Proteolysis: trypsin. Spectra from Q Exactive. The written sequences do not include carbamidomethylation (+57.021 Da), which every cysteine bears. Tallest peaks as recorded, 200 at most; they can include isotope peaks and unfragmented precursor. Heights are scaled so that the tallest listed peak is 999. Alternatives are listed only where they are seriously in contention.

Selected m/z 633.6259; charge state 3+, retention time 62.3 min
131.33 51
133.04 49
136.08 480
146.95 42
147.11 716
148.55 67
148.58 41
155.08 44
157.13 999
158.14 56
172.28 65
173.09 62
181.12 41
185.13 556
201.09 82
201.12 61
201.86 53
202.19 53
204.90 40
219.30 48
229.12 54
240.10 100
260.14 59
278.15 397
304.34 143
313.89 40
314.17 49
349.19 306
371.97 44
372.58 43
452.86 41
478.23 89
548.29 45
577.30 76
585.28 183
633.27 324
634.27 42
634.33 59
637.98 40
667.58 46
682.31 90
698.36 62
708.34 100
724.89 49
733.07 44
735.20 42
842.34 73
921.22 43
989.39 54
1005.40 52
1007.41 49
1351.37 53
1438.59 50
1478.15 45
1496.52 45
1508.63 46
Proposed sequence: LAEQAERYDDMVEAMK, almost certain
Elemental formula: C79H127N21O29S2
Calculated monoisotopic mass: 1897.8550 Da
Matched intensity: 62%
Cleavages seen: 8 of 15
Residues the ladder does not order: L1-A2, Q4-D10
Ions assigned: 136.08 Y immonium, 147.11 y1, 157.13 a2, 158.14 a2 isotope, 173.09 internal AE-CO, 185.13 b2, 201.09 internal AE, 201.12 internal VE-CO, 229.12 internal VE, 260.14 y2-H2O, 278.15 y2, 314.17 b3, 349.19 y3, 478.23 y4, 577.30 y5, 708.34 y6